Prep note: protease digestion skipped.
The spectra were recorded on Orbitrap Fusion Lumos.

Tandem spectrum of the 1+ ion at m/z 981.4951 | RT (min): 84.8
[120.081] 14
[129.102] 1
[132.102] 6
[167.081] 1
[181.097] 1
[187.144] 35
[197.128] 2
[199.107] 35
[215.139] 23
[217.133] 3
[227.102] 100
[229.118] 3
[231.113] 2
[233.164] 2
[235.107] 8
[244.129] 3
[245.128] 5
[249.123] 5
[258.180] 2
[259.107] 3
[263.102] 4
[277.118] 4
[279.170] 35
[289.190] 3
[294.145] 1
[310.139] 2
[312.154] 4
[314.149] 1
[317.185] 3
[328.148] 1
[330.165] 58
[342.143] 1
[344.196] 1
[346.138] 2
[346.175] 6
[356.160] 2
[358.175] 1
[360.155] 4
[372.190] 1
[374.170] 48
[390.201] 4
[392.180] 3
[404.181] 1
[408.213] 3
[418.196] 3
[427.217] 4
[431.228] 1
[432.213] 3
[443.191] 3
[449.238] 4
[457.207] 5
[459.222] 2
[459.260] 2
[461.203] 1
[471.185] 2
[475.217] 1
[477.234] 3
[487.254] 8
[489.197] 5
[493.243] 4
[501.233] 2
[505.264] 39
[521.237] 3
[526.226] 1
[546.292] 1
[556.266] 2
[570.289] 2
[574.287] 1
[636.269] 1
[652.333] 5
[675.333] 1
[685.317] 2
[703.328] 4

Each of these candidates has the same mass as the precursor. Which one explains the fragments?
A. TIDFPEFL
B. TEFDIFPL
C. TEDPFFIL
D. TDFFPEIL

Best fit: A

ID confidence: firm
Ion assignments:
120.081  immonium F
132.102  y1
187.144  a2
199.107  int(PE-CO)
215.139  b2
217.133  int(FP-CO)
227.102  int(PE)
229.118  int(ID)
235.107  int(DF-CO)
245.128  int(FP)
249.123  int(EF-CO)
259.107  int(EF-H2O)
263.102  int(DF)
277.118  int(EF)
279.170  y2
330.165  b3
356.160  int(FPE-H2O)
360.155  int(DFP)
374.170  int(FPE)
390.201  y3-H2O
408.213  y3
449.238  a4
459.222  b4-H2O
477.234  b4
487.254  y4-H2O
489.197  int(DFPE)
505.264  y4
521.237  int(FPEF)
546.292  a5
574.287  b5
652.333  y5
675.333  a6
685.317  b6-H2O
703.328  b6